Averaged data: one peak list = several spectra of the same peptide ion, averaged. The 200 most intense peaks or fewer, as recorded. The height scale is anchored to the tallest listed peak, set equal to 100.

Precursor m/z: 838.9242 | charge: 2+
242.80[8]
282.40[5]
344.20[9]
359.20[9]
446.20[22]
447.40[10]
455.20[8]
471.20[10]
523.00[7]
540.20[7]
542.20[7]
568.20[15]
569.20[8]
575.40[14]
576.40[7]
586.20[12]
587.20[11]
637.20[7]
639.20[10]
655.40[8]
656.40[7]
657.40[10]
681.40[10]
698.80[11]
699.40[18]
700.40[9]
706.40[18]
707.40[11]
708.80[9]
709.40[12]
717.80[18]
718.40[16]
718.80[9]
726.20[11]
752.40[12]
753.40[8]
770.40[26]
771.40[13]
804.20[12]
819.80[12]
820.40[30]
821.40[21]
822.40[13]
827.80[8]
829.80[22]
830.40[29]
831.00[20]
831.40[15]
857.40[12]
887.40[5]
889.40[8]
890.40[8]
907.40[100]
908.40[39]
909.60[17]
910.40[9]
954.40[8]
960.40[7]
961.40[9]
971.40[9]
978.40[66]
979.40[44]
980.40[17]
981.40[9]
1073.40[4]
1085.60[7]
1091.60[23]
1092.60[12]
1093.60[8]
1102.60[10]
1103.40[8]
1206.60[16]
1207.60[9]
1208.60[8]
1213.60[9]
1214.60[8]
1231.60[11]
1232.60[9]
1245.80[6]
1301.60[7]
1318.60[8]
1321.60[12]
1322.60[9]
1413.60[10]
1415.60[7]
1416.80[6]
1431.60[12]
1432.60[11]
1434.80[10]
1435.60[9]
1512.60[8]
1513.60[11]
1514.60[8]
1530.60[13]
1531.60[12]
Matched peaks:
359.20  y3+
446.20  y4+
471.20  b4+
568.20  b5-H2O+
575.40  y5+
586.20  b5+
681.40  b6-H2O+
699.40  b6+
700.40  b6+ isotope
706.40  y6+
752.40  b7-H2O+
770.40  b7+
771.40  b7+ isotope
820.40  y7+
829.80  parent-H2O++
857.40  b8+
889.40  y8-H2O+
890.40  y8-NH3+
907.40  y8+
908.40  y8+ isotope
954.40  b9-NH3+
960.40  y9-H2O+
971.40  b9+
978.40  y9+
979.40  y9+ isotope
1085.60  b10-NH3+
1091.60  y10+
1092.60  y10+ isotope
1102.60  b10+
1103.40  b10+ isotope
1206.60  y11+
1207.60  y11+ isotope
1213.60  b11-H2O+
1214.60  b11-H2O+ isotope
1231.60  b11+
1232.60  b11+ isotope
1301.60  b12-NH3+
1318.60  b12+
1321.60  y12+
1322.60  y12+ isotope
1413.60  b13-H2O+
1431.60  b13+
1432.60  b13+ isotope
1434.80  y13+
1512.60  b14-H2O+
1530.60  b14+
1531.60  b14+ isotope
Top candidate: LELDDLASNMESIVK 0.99
PTMs: none; Theoretical neutral mass: 1675.8339 Da; Intensity explained: 61%; Backbone bonds with an ion: 13 of 14; Order taken from the database: L1-E2

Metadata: The origin of the sample is Danio rerio. Frag. method: CID. Expect fragment mass errors of up to 0.5 m/z.